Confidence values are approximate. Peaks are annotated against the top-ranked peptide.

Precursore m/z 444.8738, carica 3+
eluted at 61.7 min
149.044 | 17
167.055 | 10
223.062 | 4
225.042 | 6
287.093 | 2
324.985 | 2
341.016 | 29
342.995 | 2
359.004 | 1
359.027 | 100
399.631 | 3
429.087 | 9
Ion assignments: none
Proposed peptide: no confident match
Precursor neutral mass: 1331.600 Da

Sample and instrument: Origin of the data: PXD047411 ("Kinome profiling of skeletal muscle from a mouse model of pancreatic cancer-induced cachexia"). This one is from Mus musculus. Sample conditions: strain: C57BL/6J; material: quadriceps muscle; extract: multiplexed kinase inhibitor bead enrichment. The enzyme used for digestion was trypsin. Recorded with HCD fragmentation (instrument: Q Exactive HF).